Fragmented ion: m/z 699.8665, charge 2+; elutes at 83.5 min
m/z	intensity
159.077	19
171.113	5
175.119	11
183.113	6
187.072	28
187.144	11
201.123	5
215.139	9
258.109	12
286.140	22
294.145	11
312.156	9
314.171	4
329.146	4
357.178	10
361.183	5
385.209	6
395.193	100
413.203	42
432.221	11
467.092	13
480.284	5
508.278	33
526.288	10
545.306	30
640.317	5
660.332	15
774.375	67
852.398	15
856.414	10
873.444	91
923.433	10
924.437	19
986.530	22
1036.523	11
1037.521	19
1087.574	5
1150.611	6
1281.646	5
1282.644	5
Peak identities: 175.119 y1, 361.183 y3, 432.221 y4, 545.306 y5, 660.332 y6, 774.375 y7, 873.444 y8, 986.530 y9, 1087.574 y10, 312.156 b3, 413.203 b4, 526.288 b5, 856.414 y8-NH3, 294.145 b3-H2O, 395.193 b4-H2O, 508.278 b5-H2O, 385.209 a4, 159.077 int(GE-CO), 183.113 int(TV-H2O), 187.072 int(GE), 187.144 int(TL-CO), 201.123 int(TV), 215.139 int(TL), 258.109 int(AGE), 329.146 int(VND), 357.178 int(DLAG)
Peptide call: [Gln->pyro-Glu]-QTVTLVNDLAGER
Estimated confidence: secure, 99%
Calculated mass: 1397.7151 Da; Bond coverage: 9 of 12; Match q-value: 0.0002; Precursor neutral mass: 1397.718 Da; Residues the ladder does not order: Q1-V3, G11-E12

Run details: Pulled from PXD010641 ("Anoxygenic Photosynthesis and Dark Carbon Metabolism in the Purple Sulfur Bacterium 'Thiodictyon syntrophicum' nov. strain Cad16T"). Source organism: Candidatus Thiodictyon syntrophicum str. Cad16. The sample: strain: Cad16T; genome: GCA_002813775.1; material: cells from in situ dialysis bag culture; medium: autotrophic Pfennig's medium II; setting: Lake Cadagno chemocline, in situ. Enzyme used for proteolysis: trypsin. Note that the data were acquired on Q Exactive with HCD fragmentation.